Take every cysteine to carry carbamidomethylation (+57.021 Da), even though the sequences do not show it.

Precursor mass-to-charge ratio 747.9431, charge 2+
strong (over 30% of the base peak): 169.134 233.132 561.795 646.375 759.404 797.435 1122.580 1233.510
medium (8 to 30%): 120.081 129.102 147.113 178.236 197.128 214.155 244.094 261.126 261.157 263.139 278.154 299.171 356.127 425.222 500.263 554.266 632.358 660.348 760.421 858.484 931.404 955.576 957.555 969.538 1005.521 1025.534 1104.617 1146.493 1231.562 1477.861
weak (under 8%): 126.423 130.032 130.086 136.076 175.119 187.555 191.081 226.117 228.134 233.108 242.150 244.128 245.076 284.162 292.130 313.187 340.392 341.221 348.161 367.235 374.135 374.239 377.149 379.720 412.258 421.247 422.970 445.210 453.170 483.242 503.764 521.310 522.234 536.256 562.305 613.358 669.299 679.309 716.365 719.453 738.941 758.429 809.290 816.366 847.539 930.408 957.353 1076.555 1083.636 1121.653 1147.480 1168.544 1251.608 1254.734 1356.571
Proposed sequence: QIGIQHVVVFINK
Confidence: 99%
PTMs: none | Calculated mass: 1493.8718 Da | Intensity explained: 20% | Backbone bonds with an ion: 9 of 12 | Precursor neutral mass: 1493.872 Da | Residues whose order the peaks leave open: Q1-I2, H6-V7
Fragment assignments:
y1 147.113
y2 261.157
y3 374.239
y4 521.310
y6 719.453
y8 955.576
y9 1083.636
b2 242.150
b3 299.171
b4 412.258
b10 1121.653
y1-H2O 129.102
y1-NH3 130.086
y2-NH3 244.128
b6-NH3 660.348
b7-H2O 758.429
b7-H2O 2+ 379.720
b8-NH3 858.484
b9-NH3 957.555
b10-NH3 1104.617
a2 214.155
precursor-H2O 2+ 738.941
immonium F 120.081

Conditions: The study covers Spodoptera frugiperda and Trichoplusia ni. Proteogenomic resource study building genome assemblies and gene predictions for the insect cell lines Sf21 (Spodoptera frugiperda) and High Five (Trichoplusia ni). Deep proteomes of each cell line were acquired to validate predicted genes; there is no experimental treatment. Recorded for this sample: strain: High Five; material: cells; extract: tryptic peptides, high pH reversed-phase prefractionated; method: MaxQuant Andromeda peak list, HCD FTMS. The enzyme used for digestion was trypsin. Where isotope peaks gave a fragment's charge, it was converted to its singly charged m/z.